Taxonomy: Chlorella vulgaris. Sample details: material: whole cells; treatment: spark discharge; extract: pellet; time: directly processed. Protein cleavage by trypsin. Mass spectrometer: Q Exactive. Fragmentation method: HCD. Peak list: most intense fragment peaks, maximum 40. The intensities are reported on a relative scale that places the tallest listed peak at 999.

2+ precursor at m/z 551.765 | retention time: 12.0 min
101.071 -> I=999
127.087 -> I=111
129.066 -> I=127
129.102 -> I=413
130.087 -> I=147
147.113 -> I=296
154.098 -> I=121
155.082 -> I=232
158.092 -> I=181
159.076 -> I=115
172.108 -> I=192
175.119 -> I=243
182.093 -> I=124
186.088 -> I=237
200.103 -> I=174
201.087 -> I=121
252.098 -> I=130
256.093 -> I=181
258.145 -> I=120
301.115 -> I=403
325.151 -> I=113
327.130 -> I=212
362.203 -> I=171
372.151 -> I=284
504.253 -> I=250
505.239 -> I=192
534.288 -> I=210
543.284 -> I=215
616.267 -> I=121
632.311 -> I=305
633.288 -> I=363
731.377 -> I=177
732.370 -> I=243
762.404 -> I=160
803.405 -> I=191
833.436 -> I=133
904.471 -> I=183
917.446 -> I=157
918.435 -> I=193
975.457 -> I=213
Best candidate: [+57.0215]-AGDAVQSAGNR
Certainty: 0.85
PTMs: carbamidomethylation on the N-terminus
Elemental formula: C42H71N17O18
Monoisotopic mass: 1101.5163 Da
Cleavages seen: 7 of 10
From protein: Antifreeze protein (D9Q98_007846, A0A9D4THN4)
Protein positions: 202-212
Species: Chlorella vulgaris
Residues whose order the peaks leave open: S7-N10
Interpreted peaks:
  175.119 y1
  504.253 y5
  632.311 y6
  731.377 y7
  917.446 y9
  129.066 b1
  186.088 b2
  301.115 b3
  372.151 b4
  101.071 a1
  158.092 a2